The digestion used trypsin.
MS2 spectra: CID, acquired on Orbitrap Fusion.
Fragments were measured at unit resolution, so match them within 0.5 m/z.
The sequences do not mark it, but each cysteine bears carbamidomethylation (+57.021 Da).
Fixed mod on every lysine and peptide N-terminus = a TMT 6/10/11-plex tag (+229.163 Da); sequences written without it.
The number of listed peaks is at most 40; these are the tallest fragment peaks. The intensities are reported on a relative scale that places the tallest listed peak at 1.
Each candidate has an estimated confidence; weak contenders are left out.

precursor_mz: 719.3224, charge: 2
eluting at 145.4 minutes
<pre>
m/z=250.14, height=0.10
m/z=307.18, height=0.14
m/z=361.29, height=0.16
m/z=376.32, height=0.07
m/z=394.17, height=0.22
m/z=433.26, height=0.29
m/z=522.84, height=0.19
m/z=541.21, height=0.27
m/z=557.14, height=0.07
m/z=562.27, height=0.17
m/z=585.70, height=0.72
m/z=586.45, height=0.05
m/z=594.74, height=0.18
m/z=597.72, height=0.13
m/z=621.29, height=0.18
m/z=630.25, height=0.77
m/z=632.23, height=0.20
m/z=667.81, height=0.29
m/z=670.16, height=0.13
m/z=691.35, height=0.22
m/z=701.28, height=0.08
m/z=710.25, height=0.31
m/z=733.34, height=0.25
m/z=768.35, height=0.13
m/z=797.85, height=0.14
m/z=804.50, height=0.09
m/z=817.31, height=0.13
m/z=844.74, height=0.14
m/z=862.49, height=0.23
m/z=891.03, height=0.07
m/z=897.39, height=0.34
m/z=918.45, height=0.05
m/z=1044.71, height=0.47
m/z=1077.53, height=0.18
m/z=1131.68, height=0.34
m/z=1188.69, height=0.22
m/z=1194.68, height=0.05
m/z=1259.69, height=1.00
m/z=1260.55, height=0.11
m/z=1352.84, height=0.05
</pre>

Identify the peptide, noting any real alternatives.
MPYFEFSGAC 0.99

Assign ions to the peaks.
y2 at 250.14; y3 at 307.18; b1 at 361.29; y4-H2O at 376.32; y4 at 394.17; y5 at 541.21; b3 at 621.29; y6 at 670.16; p-H2O++ at 710.25; b4 at 768.35; y7 at 817.31; b5 at 897.39; b6 at 1044.71; y9 at 1077.53; b7 at 1131.68; b8 at 1188.69; b9 at 1259.69; b9 M+1 at 1260.55

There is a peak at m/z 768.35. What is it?
The peak at m/z 768.35 is b4: the first 4 residues (MPYF), charge 1+.

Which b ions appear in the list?
b1, b3, b4, b5, b6, b7, b8 and b9.